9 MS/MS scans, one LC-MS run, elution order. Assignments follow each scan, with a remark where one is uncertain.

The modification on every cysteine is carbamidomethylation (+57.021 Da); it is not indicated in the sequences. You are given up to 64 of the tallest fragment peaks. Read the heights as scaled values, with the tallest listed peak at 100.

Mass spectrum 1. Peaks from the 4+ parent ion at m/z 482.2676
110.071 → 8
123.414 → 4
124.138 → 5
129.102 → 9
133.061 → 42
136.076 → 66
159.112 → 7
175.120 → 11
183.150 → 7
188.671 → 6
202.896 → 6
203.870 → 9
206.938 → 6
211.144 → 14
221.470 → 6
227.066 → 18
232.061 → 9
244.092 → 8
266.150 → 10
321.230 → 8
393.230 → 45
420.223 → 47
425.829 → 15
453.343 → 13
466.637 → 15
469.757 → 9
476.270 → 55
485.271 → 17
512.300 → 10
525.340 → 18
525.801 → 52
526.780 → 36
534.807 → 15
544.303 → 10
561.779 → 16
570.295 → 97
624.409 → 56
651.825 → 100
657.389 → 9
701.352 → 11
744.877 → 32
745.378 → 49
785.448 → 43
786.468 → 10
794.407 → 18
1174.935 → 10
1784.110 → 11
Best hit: KPLVSVYSNVHAHRYR
Confidence: confident
Explained intensity: 61%
Annotation:
  110.07 imm(H)
  136.08 imm(Y)
  175.12 y1
  211.14 b4-NH3^2
  321.23 b3-H2O
  420.22 y6^2
  469.76 y7^2
  476.27 y3-H2O
  525.34 b5
  526.78 y8^2
  544.30 b10^2
  561.78 y9-NH3^2
  570.30 y9^2
  624.41 b6
  651.83 y10^2
  701.35 y11^2
  744.88 y12^2
  745.38 y12^2 isotope
  794.41 y13^2

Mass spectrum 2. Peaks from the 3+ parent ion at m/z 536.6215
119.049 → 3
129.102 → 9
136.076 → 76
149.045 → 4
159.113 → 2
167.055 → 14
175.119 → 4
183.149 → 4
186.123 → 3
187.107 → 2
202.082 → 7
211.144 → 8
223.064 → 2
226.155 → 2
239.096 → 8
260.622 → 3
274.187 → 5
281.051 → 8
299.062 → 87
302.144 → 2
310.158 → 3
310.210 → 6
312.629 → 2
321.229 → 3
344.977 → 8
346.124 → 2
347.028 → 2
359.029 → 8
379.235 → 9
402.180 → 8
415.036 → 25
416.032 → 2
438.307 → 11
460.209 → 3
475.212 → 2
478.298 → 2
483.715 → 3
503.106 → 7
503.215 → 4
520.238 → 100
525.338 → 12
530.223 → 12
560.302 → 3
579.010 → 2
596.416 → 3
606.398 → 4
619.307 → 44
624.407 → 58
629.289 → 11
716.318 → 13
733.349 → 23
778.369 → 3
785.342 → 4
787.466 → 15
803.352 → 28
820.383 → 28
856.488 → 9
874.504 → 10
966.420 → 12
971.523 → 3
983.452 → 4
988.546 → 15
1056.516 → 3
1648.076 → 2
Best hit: KPLVSVYSN(+0.98)VHAHR
Confidence: possible
Other possibilities: KPLVSVYSNVHAHR as its M+1 isotope, unlikely
Deamidation and a 13C precursor both add about 1 Da.
Annotation (best match):
  136.08 imm(Y)
  175.12 y1
  211.14 b4-NH3^2
  226.16 b2
  310.21 PLV internal
  321.23 b3-H2O
  438.31 b4
  525.34 b5
  596.42 a6
  606.40 b6-H2O
  624.41 b6
  787.47 b7
  856.49 b8-H2O
  874.50 b8
  971.52 b9-H2O

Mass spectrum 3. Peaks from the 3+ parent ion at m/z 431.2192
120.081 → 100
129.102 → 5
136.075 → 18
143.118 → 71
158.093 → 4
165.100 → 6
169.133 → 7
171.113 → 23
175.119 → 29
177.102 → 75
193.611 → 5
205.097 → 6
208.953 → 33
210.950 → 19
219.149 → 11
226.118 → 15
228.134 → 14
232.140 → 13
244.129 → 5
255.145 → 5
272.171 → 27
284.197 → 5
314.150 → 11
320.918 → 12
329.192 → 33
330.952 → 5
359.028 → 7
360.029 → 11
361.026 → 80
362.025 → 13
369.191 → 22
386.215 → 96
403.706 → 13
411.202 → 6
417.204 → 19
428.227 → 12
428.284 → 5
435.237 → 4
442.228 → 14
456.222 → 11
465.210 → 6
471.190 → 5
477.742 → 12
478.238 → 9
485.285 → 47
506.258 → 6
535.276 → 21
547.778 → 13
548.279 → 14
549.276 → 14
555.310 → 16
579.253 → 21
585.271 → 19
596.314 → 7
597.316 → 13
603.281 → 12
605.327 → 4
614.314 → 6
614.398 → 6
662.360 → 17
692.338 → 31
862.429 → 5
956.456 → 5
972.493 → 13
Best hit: GFPQTFEVGPGR
Confidence: confident
Explained intensity: 42%
Annotation:
  120.08 imm(F)
  158.09 y1-NH3
  165.10 y3^2
  175.12 y1
  177.10 a2
  193.61 y4^2
  205.10 b2
  226.12 PQ internal
  232.14 y2
  329.19 y3
  369.19 y4-NH3
  386.22 y4
  485.29 y5
  535.28 y10-H2O^2
  596.31 y6-H2O
  603.28 PQTFE internal
  972.49 y9-H2O

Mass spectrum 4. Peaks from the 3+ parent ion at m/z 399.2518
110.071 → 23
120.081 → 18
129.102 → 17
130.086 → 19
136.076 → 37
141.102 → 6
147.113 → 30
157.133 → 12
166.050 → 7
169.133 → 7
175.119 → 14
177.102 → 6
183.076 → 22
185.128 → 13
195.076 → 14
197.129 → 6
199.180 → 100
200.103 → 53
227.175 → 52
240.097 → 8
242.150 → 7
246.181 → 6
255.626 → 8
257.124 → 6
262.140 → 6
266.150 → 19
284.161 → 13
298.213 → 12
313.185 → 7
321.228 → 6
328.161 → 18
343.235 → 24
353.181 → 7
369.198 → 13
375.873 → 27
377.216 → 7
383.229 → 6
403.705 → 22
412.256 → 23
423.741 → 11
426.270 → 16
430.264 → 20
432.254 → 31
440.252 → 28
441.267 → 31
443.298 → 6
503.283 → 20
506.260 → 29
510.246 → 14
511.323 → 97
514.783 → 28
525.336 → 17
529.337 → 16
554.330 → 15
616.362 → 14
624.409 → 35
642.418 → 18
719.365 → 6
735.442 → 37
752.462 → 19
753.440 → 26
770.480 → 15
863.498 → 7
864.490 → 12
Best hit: LLAQQLVSPVK
Confidence: confident
Explained intensity: 55%
Annotation:
  129.10 y1-H2O
  130.09 y1-NH3
  147.11 y1
  157.13 LA-CO internal
  169.13 PV-CO internal
  185.13 LA internal
  197.13 PV internal
  199.18 a2
  200.10 AQ internal
  227.18 b2
  242.15 QL internal
  246.18 y2
  257.12 QQ internal
  266.15 VSP-H2O internal
  284.16 VSP internal
  298.21 b3
  313.19 LAQ internal
  328.16 AQQ internal
  343.24 y3
  383.23 VSPV internal
  412.26 y4-H2O
  426.27 b4
  430.26 y4
  511.32 y5-H2O
  529.34 y5
  554.33 b5
  624.41 y6-H2O
  642.42 y6
  752.46 y7-H2O
  770.48 y7

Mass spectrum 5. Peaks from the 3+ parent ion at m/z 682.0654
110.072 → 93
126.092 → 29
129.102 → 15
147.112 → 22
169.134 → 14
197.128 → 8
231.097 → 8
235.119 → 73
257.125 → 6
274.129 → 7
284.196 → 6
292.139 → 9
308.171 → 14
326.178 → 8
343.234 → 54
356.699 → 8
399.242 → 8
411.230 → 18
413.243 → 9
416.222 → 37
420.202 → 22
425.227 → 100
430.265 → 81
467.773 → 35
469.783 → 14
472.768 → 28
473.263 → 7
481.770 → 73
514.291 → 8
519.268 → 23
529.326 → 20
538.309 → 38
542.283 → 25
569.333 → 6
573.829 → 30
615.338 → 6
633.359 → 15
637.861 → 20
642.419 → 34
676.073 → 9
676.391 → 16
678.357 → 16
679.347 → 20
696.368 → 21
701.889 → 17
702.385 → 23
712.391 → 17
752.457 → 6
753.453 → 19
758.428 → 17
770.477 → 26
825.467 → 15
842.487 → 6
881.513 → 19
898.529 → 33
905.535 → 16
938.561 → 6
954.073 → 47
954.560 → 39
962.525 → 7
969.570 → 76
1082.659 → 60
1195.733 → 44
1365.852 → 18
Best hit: HPGHIHK(+42.01)LLAQQLVSPVK
Confidence: confident
Explained intensity: 83%
Annotation:
  110.07 imm(H)
  126.09 imm(K(ac)-NH3)
  129.10 y1-H2O
  147.11 y1
  169.13 PV-CO internal
  197.13 PV internal
  235.12 b2
  257.13 QQ internal
  274.13 b3-H2O
  284.20 K(+42.01)L internal
  292.14 b3
  308.17 HK(+42.01) internal
  343.23 y3
  413.24 y4-NH3
  416.22 b7-H2O^2
  425.23 b7^2
  430.27 y4
  472.77 b8-H2O^2
  473.26 b8-NH3^2
  481.77 b8^2
  514.29 a5
  529.33 y5
  538.31 b9^2
  542.28 b5
  573.83 b10^2
  637.86 b11^2
  642.42 y6
  676.39 precursor-NH3^3
  679.35 b6
  701.89 b12^2
  702.39 b12^2 isotope
  712.39 PGHIHK(+42.01) internal
  752.46 y7-H2O
  753.45 y7-NH3
  758.43 b13^2
  770.48 y7
  842.49 b15-H2O^2
  881.51 y8-NH3
  898.53 y8
  905.54 y16^2
  954.07 y17^2
  962.53 b8
  969.57 y9
  1082.66 y10
  1195.73 y11
  1365.85 y12

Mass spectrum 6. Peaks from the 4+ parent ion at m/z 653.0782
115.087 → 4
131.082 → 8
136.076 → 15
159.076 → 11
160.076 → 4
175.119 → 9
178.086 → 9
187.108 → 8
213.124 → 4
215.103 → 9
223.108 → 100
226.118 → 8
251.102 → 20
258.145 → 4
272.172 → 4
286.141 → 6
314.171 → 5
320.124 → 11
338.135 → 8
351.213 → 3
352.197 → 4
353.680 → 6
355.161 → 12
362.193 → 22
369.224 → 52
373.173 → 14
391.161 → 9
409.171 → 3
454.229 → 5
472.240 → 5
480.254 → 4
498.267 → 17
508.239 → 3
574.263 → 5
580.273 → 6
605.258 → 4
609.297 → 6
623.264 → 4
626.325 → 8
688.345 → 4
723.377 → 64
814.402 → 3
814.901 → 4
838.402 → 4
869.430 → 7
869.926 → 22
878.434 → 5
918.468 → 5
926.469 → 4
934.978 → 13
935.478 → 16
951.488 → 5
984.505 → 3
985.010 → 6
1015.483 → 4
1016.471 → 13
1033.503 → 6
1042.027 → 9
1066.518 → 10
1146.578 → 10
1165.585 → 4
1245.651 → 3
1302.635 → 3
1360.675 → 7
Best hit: SYSAVDVLQTLEHVDLDPQEPPR as its M+1 isotope
Confidence: probable
Explained intensity: 83%
Annotation:
  131.08 SA-CO internal
  136.08 imm(Y)
  159.08 SA internal
  175.12 y1
  187.11 VD-CO internal
  215.10 VD internal
  223.11 a2
  226.12 PQ internal
  251.10 b2
  258.15 SAV internal
  272.17 y2
  286.14 AVD internal
  314.17 VDV internal
  320.12 b3-H2O
  338.14 b3
  351.21 y3-H2O
  352.20 y3-NH3
  353.68 y6-NH3^2
  355.16 PQE internal
  362.19 y6^2
  369.22 y3
  373.17 SAVD internal
  391.16 b4-H2O
  409.17 b4
  454.23 LDPQ internal
  472.24 QTLE internal
  480.25 y4-H2O
  498.27 y4
  508.24 b5
  605.26 b6-H2O
  609.30 y5-NH3
  623.26 b6
  626.33 y5
  723.38 y6
  814.40 y14-H2O^2
  814.90 y14-NH3^2
  838.40 y7
  878.43 y15-H2O^2
  934.98 y16-H2O^2
  935.48 y16-NH3^2
  951.49 y8
  984.51 y17-H2O^2
  985.01 y17-NH3^2
  1042.03 y18-H2O^2
  1066.52 y9
  1165.59 y10
  1302.64 y11

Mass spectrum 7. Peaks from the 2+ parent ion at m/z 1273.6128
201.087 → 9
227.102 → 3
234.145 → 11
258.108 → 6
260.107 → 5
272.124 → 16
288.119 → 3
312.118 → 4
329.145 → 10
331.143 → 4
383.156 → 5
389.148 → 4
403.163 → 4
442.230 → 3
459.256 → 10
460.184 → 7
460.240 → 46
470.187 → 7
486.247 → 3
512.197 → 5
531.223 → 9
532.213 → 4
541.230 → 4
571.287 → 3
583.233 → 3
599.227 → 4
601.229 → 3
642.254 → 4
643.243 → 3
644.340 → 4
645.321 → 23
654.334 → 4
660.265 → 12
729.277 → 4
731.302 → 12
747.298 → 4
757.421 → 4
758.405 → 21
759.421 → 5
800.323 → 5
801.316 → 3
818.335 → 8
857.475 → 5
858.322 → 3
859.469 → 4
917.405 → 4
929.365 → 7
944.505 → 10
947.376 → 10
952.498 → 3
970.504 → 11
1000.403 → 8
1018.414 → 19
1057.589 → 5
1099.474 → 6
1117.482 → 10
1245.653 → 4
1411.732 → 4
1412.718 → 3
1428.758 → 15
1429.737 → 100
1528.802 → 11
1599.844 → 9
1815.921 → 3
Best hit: AEAMQEASEAVPSGMLSVLGQPQ(+0.98)SK
Confidence: probable
Explained intensity: 79%
Annotation:
  201.09 b2
  227.10 PQ(+0.98) internal
  234.15 y2
  258.11 QE internal
  260.11 MQ internal
  272.12 b3
  288.12 EAS internal
  329.15 QEA internal
  331.14 AMQ internal
  389.15 MQE internal
  403.16 b4
  442.23 y4-H2O
  460.18 EAMQ internal
  460.24 y4
  531.22 b5
  642.25 b6-H2O
  643.24 b6-NH3
  645.32 y6
  660.27 b6
  731.30 b7
  758.41 y7
  800.32 b8-H2O
  801.32 b8-NH3
  818.34 b8
  857.48 y8
  929.37 b9-H2O
  944.51 y9
  947.38 b9
  1000.40 b10-H2O
  1018.41 b10
  1057.59 y10
  1099.47 b11-H2O
  1117.48 b11
  1245.65 y12
  1411.73 y14-H2O
  1412.72 y14-NH3
  1429.74 y14
  1528.80 y15
  1599.84 y16
  1815.92 y18

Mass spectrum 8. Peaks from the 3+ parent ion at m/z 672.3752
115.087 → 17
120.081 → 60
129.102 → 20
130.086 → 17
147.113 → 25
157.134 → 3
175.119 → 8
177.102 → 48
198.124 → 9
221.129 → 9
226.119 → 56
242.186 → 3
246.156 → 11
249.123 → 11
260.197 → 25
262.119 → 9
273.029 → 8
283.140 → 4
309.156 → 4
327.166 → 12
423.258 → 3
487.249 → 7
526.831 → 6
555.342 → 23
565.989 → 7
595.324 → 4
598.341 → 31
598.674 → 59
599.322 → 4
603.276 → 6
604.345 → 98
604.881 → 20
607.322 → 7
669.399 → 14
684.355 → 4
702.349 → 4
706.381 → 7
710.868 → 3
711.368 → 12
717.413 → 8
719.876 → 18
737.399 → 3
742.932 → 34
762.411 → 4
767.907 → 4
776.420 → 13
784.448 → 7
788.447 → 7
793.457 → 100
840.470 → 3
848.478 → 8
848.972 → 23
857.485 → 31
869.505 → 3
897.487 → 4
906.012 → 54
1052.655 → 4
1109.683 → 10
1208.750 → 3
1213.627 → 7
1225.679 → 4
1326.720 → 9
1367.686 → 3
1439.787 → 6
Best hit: GFPQTFEVGPGRQLGAILK
Confidence: confident
Explained intensity: 71%
Annotation:
  120.08 imm(F)
  129.10 y1-H2O
  130.09 y1-NH3
  147.11 y1
  177.10 a2
  198.12 PQ-CO internal
  221.13 TF-CO internal
  226.12 PQ internal
  242.19 y2-H2O
  249.12 TF internal
  260.20 y2
  309.16 PQT-H2O internal
  327.17 PQT internal
  526.83 y10^2
  555.34 y11^2
  603.28 PQTFE internal
  604.35 y17^3
  604.88 y12^2
  669.40 y13^2
  702.35 PQTFEV internal
  742.93 y14^2
  784.45 y15-H2O^2
  793.46 y15^2
  848.48 y16-H2O^2
  848.97 y16-NH3^2
  857.49 y16^2
  906.01 y17^2
  1052.66 y10
  1109.68 y11
  1208.75 y12

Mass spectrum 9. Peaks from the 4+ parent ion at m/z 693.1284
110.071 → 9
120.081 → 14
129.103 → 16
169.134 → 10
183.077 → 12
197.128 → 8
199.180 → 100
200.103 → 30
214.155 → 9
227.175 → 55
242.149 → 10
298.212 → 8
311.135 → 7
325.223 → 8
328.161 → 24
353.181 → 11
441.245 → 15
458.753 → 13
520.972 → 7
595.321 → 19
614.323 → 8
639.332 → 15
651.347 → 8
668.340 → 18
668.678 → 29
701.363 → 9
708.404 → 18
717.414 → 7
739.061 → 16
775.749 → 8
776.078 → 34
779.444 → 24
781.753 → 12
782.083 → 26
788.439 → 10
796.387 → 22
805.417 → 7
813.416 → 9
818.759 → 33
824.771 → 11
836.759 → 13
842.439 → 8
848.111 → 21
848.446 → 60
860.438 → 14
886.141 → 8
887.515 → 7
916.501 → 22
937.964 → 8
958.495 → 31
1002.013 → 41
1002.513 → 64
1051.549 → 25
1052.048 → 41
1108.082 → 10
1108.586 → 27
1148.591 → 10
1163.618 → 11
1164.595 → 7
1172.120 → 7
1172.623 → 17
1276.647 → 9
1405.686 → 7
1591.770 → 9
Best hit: LLAQQLVSPVKWEQTMHAIYERK as its M+1 isotope
Confidence: probable
Explained intensity: 80%
Annotation:
  110.07 imm(H)
  129.10 y1-H2O
  169.13 PV-CO internal
  197.13 PV internal
  199.18 a2
  200.10 AQ internal
  214.16 QL-CO internal
  227.18 b2
  242.15 QL internal
  298.21 b3
  325.22 PVK internal
  328.16 AQQ internal
  441.25 LAQQ internal
  458.75 y7^2
  595.32 y4
  639.33 y15^3
  668.34 y16^3
  668.68 y16^3 isotope
  701.36 y17^3
  708.40 y5
  739.06 y18^3
  779.44 y6
  781.75 y19^3
  782.08 y19^3 isotope
  796.39 y12^2
  848.11 y21^3
  848.45 y21^3 isotope
  860.44 y13^2
  916.50 y7
  958.50 y15^2
  1002.01 y16^2
  1002.51 y16^2 isotope
  1051.55 y17^2
  1052.05 y17^2 isotope
  1108.08 y18^2
  1108.59 y18^2 isotope
  1148.59 y9
  1163.62 y19-NH3^2
  1172.12 y19^2
  1172.62 y19^2 isotope
  1276.65 y10
  1405.69 y11
  1591.77 y12

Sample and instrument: The specimen is from Homo sapiens. The sample was digested using trypsin. Fragmentation was done with HCD.